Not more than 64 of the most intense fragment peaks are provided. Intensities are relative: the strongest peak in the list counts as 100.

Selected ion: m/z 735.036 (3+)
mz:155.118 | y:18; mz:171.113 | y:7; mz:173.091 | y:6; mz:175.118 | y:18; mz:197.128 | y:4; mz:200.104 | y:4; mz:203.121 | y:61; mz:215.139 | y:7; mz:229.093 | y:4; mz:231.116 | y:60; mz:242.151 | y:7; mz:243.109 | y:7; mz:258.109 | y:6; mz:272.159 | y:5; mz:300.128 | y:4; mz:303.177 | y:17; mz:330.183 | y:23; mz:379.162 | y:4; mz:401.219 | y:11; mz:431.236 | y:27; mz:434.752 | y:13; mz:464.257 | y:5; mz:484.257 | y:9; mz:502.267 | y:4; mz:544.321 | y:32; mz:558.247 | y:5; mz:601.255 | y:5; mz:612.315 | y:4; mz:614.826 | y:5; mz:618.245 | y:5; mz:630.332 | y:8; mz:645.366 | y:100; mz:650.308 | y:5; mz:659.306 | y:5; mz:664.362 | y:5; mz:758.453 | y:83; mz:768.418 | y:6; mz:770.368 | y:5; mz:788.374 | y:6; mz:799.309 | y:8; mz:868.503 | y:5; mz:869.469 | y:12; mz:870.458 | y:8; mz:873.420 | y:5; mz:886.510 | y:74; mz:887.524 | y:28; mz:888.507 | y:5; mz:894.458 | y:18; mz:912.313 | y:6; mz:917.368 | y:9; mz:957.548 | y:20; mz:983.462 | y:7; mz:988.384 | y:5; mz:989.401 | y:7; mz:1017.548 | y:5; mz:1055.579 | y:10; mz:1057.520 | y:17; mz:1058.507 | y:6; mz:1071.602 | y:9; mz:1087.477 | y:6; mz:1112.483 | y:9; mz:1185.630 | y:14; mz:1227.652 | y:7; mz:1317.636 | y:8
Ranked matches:
  VMVATQQEMNNAQLTLQQR - 99%
Mods: none
Theoretical neutral mass: 2202.0885 Da
Bonds covered: 15 of 18
Protein: NADH dehydrogenase [ubiquinone] 1 beta subcomplex subunit 7 (Ndufb7, G3HD23)
Residues: 38-56
Peaks accounted for: 171.113 -> VA internal | 173.091 -> AT internal | 175.118 -> y1 | 197.128 -> LT-H2O internal | 200.104 -> AQ internal | 203.121 -> a2 | 215.139 -> LT internal | 229.093 -> NN internal | 231.116 -> b2 | 242.151 -> QL internal | 258.109 -> QE internal | 272.159 -> VAT internal | 300.128 -> NNA internal | 303.177 -> y2 | 330.183 -> b3 | 401.219 -> b4 | 431.236 -> y3 | 434.752 -> y7-H2O^2+ | 484.257 -> b5-H2O | 502.267 -> b5 | 544.321 -> y4 | 612.315 -> b6-H2O | 630.332 -> b6 | 645.366 -> y5 | 758.453 -> y6 | 868.503 -> y7-H2O | 869.469 -> y7-NH3 | 886.510 -> y7 | 957.548 -> y8 | 1071.602 -> y9 | 1185.630 -> y10

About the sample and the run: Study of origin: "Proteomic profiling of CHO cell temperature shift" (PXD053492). organism=Cricetulus griseus. Conditions of this sample: strain: CHO-K1 (monoclonal antibody producing); material: cells; medium: SFM-II; treatment: temperature shift to 31 °C. Proteins were digested with trypsin. Instrument: Orbitrap Eclipse, HCD.